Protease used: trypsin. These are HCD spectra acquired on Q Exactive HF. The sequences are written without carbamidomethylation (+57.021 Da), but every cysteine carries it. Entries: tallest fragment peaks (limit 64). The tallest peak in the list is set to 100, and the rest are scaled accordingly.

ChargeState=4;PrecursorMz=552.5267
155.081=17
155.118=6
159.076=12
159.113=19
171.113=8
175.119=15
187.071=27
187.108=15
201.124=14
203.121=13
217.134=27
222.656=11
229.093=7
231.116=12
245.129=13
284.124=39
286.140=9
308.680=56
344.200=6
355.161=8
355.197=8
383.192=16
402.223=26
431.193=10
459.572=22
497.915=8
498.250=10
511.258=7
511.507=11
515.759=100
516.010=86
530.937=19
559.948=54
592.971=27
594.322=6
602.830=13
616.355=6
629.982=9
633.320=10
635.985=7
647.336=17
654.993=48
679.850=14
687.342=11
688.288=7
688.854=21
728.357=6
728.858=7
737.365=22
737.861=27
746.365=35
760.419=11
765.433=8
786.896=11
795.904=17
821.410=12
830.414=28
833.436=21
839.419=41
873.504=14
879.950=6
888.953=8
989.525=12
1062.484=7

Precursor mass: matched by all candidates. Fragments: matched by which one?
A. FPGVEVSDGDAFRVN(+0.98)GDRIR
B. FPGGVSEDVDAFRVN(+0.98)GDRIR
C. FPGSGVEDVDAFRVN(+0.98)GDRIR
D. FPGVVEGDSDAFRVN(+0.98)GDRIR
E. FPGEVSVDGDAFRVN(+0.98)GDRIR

E
Matched ions (b and y): 16 for A, 10 for B, 10 for C, 10 for D and 21 for E.

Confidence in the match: 0.98
Assignments:
* 175.119 = y_1
* 222.656 = y_3²⁺
* 616.355 = y_5
* 308.680 = y_5²⁺
* 602.830 = y_10²⁺
* 402.223 = y_10³⁺
* 688.854 = y_12²⁺
* 459.572 = y_12³⁺
* 746.365 = y_13²⁺
* 497.915 = y_13³⁺
* 795.904 = y_14²⁺
* 530.937 = y_14³⁺
* 839.419 = y_15²⁺
* 559.948 = y_15³⁺
* 888.953 = y_16²⁺
* 592.971 = y_16³⁺
* 635.985 = y_17³⁺
* 654.993 = y_18³⁺
* 687.342 = y_19³⁺
* 515.759 = y_19⁴⁺
* 245.129 = b_2
* 431.193 = b_4
* 594.322 = y_10-NH3²⁺
* 679.850 = y_12-H2O²⁺
* 737.365 = y_13-H2O²⁺
* 737.861 = y_13-NH3²⁺
* 786.896 = y_14-H2O²⁺
* 830.414 = y_15-H2O²⁺
* 879.950 = y_16-H2O²⁺
* 217.134 = a_2
* 155.081 = internal PG
* 159.076 = internal GE-CO
* 159.113 = internal VS-CO
* 187.071 = internal GE
* 187.108 = internal VS
* 284.124 = internal PGE
* 286.140 = internal GEV
* 383.192 = internal PGEV
* 498.250 = y_13³⁺ iso1
* 516.010 = y_19⁴⁺ iso1